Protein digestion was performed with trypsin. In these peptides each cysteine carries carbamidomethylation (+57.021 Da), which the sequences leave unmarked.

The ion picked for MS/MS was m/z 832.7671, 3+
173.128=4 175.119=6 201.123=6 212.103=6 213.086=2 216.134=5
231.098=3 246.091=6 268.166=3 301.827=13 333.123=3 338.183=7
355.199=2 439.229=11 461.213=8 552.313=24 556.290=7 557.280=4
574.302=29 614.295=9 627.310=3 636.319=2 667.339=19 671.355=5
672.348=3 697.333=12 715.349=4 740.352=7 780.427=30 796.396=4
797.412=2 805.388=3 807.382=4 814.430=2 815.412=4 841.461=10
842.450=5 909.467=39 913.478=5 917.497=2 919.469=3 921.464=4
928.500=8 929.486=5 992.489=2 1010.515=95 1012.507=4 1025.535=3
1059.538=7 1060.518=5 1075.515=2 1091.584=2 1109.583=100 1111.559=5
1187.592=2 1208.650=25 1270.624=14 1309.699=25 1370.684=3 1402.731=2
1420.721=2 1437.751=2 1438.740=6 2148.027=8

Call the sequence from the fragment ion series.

The precursor sits at m/z 832.7671 with charge 3+, so the neutral mass is 2495.279 Da.

Beginning at water plus a proton (19.018), read the y ions from the C-terminus:
y1 175.119: +156.101 = R
y2 338.183: +163.064 = Y
y3 439.229: +101.046 = T
y4 552.313: +113.084 = L/I
y5 667.339: +115.026 = D
y6 780.427: +113.088 = L/I
y7 909.467: +129.040 = E
y8 1010.515: +101.048 = T
y9 1109.583: +99.068 = V
y10 1208.650: +99.067 = V
y11 1309.699: +101.049 = T
y12 1437.751: +128.052 = Q
Going from the last y ion to the whole peptide (MH+): 1058.54 = residues left unassigned

Here is the b series, read from the N-terminus and starting from a proton (1.007):
b2 246.091: +245.084 = a gap that fits M + N (order open)
b3 333.123: +87.032 = S
b4 461.213: +128.090 = K
b5 574.302: +113.089 = L/I
b6 671.355: +97.053 = P
b8 841.461: +170.106 = a gap that fits A + V, or G + L/I (order open)
b9 928.500: +87.039 = S
b10 1059.538: +131.038 = M
b11 1187.592: +128.054 = Q

Result: [245.084 Da]SKLP[170.106 Da]SMQTVVTELDLTYR, incomplete where a mass is shown. L = Leu or Ile.

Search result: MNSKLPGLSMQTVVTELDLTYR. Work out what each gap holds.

The gap of 245.084 is MN, calculated 245.083.
The gap of 170.106 is GL, calculated 170.106.
Its calculated mass is 2495.276 Da, and the precursor gives 2495.279.

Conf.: 0.99
Assignments: 173.128 = internal LS-CO, 175.119 = y(1), 201.123 = internal LS, 213.086 = internal TE-H2O, 216.134 = internal SK, 231.098 = internal TE, 246.091 = b(2), 268.166 = internal LPG, 333.123 = b(3), 338.183 = y(2), 355.199 = internal PGLS, 439.229 = y(3), 461.213 = b(4), 552.313 = y(4), 556.290 = b(5)-H2O, 557.280 = b(5)-NH3, 574.302 = b(5), 614.295 = internal PGLSMQ, 667.339 = y(5), 671.355 = b(6), 780.427 = y(6), 841.461 = b(8), 909.467 = y(7), 913.478 = y(16)²⁺, 928.500 = b(9), 1010.515 = y(8), 1059.538 = b(10), 1109.583 = y(9), 1187.592 = b(11), 1208.650 = y(10), 1270.624 = b(12)-H2O, 1309.699 = y(11), 1370.684 = b(13)-NH3, 1420.721 = y(12)-NH3, 1437.751 = y(12)